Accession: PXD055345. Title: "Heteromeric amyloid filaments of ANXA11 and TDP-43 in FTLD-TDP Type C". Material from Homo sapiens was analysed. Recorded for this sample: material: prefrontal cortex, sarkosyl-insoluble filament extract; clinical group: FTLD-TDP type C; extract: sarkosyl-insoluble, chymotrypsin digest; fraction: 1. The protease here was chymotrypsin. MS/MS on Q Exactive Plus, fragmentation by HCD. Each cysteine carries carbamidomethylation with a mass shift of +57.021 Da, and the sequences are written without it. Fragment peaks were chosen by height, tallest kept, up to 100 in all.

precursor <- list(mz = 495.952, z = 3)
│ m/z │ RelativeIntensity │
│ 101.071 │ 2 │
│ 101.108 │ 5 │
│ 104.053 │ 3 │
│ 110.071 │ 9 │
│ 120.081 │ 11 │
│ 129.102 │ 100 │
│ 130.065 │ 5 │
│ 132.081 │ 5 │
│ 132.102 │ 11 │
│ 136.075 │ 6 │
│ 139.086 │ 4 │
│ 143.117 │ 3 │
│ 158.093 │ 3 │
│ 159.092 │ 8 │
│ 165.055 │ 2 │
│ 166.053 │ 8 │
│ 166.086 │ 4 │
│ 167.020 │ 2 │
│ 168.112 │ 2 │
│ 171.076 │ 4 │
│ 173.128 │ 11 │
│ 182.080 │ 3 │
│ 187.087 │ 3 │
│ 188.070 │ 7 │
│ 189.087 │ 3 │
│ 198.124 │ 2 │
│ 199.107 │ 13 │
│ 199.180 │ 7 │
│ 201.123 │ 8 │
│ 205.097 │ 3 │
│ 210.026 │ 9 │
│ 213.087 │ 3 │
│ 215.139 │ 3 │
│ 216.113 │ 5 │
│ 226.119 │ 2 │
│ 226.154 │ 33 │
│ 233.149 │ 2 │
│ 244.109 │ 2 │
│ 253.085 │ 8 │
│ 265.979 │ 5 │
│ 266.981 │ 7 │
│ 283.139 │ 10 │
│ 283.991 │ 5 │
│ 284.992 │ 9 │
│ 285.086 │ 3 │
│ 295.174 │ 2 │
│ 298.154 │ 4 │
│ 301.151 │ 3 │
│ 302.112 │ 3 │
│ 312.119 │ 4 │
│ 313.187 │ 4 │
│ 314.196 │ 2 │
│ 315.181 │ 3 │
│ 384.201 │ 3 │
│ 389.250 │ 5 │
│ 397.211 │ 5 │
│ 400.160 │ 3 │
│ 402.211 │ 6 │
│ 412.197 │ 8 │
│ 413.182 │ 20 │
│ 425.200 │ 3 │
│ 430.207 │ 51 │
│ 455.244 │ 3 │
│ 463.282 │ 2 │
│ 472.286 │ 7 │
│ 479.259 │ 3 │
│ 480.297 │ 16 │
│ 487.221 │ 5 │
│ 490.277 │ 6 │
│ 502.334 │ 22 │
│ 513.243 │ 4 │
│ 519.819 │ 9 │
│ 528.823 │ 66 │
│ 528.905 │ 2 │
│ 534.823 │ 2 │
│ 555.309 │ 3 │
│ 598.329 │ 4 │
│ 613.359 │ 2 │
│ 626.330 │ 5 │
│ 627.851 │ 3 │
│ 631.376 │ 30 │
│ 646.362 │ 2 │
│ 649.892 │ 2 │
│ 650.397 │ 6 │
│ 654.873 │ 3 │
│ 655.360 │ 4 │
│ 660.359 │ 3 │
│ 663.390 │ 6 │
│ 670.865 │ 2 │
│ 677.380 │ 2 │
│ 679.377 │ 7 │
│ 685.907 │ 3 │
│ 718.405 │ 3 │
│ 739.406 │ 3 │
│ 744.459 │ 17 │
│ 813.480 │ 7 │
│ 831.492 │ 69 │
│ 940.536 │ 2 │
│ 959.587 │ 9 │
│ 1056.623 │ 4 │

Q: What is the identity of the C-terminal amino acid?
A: Leucine or isoleucine, i.e. L/I.

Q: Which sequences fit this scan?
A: KWDPKSLEIRTL
Conf.: 0.99

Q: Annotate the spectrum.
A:
mz,ion
132.10,y1
233.15,y2
389.25,y3
502.33,y4
631.38,y5
744.46,y6
831.49,y7
959.59,y8
480.30,y8 2+
528.82,y9 2+
679.38,y11 2+
315.18,b2
158.09,b2 2+
430.21,b3
655.36,b5
215.14,y2-H2O
613.36,y5-H2O
813.48,y7-H2O
519.82,y9-H2O 2+
670.87,y11-NH3 2+
298.15,b2-NH3
412.20,b3-H2O
413.18,b3-NH3
101.11,a1
402.21,a3
490.28,precursor-NH3 3+
173.13,int SL-CO
201.12,int SL
213.09,int DP
226.15,int PK
295.17,int PKS-H2O
302.11,int WD
313.19,int PKS
555.31,int PKSLE
159.09,imm W

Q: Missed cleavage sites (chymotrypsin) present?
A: 2: after W2 and L7.

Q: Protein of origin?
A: Catenin alpha-1 (CTNNA1, P35221), residues 12 to 23 (other genes whose proteins hold it: 1).

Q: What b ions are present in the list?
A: b2, b3 and b5.